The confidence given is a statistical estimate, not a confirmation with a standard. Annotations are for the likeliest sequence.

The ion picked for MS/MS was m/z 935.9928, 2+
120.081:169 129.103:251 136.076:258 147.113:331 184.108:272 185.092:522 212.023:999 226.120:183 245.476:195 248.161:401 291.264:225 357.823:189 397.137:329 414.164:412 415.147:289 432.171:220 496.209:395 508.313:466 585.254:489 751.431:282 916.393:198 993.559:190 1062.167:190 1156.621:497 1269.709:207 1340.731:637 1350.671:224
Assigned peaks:
m/z 147.113: y1
m/z 248.161: y2
m/z 508.313: y4
m/z 751.431: y7
m/z 993.559: y9
m/z 1156.621: y10
m/z 1269.709: y11
m/z 1340.731: y12
m/z 432.171: b4
m/z 129.103: y1-H2O
m/z 414.164: b4-H2O
m/z 415.147: b4-NH3
m/z 585.254: b6-NH3
m/z 120.081: F immonium
m/z 136.076: Y immonium
First choice: QTDSVALYE[Methyl]VGSVFLTK
P(correct): 0.90
Modifications: methylation on E9
Theoretical neutral mass: 1869.9724 Da
Mass error: -0.7 ppm
Matched intensity: 57%
Cleavages seen: 9 of 16
Source protein: Phenylalanine--tRNA ligase beta subunit (pheT, P17922)
Protein positions: 572-588
Protein's organism: Bacillus subtilis
Observed mass: 1869.971 Da
Order not shown by the fragments: Q1-S4, E9-V10, G11-V13, F14-L15

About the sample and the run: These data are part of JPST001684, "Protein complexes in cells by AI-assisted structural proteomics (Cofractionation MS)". In terms of species, the sample is from Bacillus subtilis subsp. subtilis str. 168. Experimental condition: strain: 168. The digesting enzyme was trypsin. Data acquired on Q Exactive.